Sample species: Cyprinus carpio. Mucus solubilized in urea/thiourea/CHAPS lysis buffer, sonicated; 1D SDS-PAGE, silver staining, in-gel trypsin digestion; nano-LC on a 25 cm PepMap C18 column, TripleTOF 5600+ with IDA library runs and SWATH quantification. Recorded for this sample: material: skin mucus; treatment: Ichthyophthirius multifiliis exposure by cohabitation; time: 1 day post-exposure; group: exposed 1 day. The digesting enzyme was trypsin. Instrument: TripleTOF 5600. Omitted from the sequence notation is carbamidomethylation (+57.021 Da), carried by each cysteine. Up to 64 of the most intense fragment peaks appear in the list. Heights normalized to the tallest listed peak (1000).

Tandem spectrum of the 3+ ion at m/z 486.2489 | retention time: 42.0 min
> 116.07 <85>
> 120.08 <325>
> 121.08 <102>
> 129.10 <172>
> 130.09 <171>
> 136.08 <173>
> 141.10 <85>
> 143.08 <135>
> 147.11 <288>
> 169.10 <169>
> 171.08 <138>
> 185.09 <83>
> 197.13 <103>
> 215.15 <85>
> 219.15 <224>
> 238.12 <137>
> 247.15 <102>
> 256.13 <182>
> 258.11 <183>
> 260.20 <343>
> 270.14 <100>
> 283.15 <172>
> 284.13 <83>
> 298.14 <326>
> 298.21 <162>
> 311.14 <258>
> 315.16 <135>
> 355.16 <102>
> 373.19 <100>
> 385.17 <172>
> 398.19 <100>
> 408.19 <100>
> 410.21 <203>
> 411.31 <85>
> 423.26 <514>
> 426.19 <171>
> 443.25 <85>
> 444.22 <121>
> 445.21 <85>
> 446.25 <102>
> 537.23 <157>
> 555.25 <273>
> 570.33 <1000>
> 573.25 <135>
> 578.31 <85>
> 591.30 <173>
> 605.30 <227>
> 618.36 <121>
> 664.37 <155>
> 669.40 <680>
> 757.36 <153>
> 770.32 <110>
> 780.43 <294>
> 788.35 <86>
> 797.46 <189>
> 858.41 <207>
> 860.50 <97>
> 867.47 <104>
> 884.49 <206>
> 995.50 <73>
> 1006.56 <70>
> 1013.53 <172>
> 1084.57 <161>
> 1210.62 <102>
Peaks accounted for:
- y1, 147.11
- y2, 260.20
- y3, 423.26
- y4, 570.33
- y5, 669.40
- y6, 797.46
- y7, 884.49
- y8, 1013.53
- y9, 1084.57
- y10++, 591.30
- b5, 444.22
- b6, 573.25
- b8, 788.35
- y1-H2O, 129.10
- y1-NH3, 130.09
- y6-NH3, 780.43
- y7-NH3, 867.47
- b2-H2O, 171.08
- b3-H2O, 258.11
- b4-H2O, 355.16
- b5-H2O, 426.19
- b6-H2O, 555.25
- b8-H2O, 770.32
- int. PA-CO, 141.10
- int. PA, 169.10
- int. VF-CO, 219.15
- int. SPA-H2O, 238.12
- int. VF, 247.15
- int. SPA, 256.13
- int. PAE, 298.14
- int. FY, 311.14
- int. SQV, 315.16
- int. SPAE, 385.17
- int. VFY, 410.21
- immonium F, 120.08
- immonium Y, 136.08
Possible peptides:
- STSPAESQVFYLK [0.99]
Elemental formula: C66H101N15O22; Calculated monoisotopic mass: 1455.7246 Da; Precursor mass error: +0.2 ppm; Backbone bonds with an ion: 10 of 12; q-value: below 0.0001; Protein: 14-3-3 protein beta/alpha-A-like (LOC109111416, A0A8C1YPX4); Location: 107-119; Protein's organism: Cyprinus carpio